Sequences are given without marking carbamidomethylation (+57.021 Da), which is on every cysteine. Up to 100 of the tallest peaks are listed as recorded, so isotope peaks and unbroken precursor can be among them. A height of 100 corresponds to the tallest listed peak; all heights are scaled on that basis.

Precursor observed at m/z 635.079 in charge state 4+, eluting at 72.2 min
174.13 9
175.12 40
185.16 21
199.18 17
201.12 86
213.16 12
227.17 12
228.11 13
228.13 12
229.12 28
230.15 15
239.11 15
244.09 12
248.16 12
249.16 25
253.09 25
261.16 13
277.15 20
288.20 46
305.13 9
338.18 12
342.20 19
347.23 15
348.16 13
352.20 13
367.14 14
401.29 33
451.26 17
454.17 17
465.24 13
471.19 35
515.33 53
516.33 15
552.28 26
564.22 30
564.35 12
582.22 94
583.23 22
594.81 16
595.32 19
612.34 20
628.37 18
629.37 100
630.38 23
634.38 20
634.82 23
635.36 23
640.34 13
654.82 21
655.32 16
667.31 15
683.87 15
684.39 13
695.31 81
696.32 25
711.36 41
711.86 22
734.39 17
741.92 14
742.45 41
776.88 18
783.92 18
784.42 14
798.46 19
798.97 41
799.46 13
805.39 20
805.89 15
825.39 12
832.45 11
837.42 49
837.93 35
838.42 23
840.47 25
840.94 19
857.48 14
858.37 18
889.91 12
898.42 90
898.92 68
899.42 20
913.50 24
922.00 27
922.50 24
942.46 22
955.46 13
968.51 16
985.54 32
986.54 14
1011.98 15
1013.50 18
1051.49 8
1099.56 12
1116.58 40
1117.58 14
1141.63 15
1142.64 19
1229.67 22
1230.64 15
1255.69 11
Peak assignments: y5 at 629.37; b5 at 582.22; b16^2 at 898.42; int(VT) at 201.12; b6 at 695.31; b16^2 13C at 898.92; y4 at 515.33; y2 at 288.20; b12^2 at 711.36; y6 at 742.45; y10 at 1116.58; y1 at 175.12; y3 at 401.29; y9 at 985.54; b5-H2O at 564.22; int(DL) at 229.12; y16^2 at 922.00; int(IY-CO) at 249.16; y15^2 at 840.47; b2 at 253.09; y16-NH3^2 at 913.50; y16^2 13C at 922.50; y5 13C at 630.38; y11 at 1229.67; b5 13C at 583.23; b12^2 13C at 711.86; int(LV-CO) at 185.16; b11^2 at 654.82; b16^2 13C2 at 899.42; int(IY) at 277.15; y5-NH3 at 612.34; b14^2 at 805.39; y14^2 at 783.92; b13^2 at 776.88; b7 at 858.37; int(LVTH) at 451.26; y13^2 at 734.39; b4 at 454.17; int(II-CO) at 199.18; y9-NH3 at 968.51; b11^2 13C at 655.32; y12^2 at 683.87; int(TH) at 239.11; a6 at 667.31; b14^2 13C at 805.89; b18^2 at 1011.98; b3 at 367.14; y10 13C at 1117.58; y7 at 857.48; y14^2 13C at 784.42; y9 13C at 986.54; int(THL) at 352.20; b6^2 at 348.16; b16-NH3^2 at 889.91; int(VTH) at 338.18; y10-NH3 at 1099.56; int(LV) at 213.16; int(GAD) at 244.09; int(LN) at 228.13; int(II) at 227.17
Best match: HDNSQIYLVTHLMGADLNNIIR (99%)
Formula: C110H177N33O34S
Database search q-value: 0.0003
Source protein: mitogen-activated protein kinase (PSYICH_LOCUS4615, A0A9P0CN66)
Stretches of unproven order: H1-D2

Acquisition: The sample was prepared from Psylliodes chrysocephalus. The sample: material: whole body, adult females (pool of 4). The digest was prepared with trypsin. Fragment spectra were generated by HCD and measured on Q Exactive.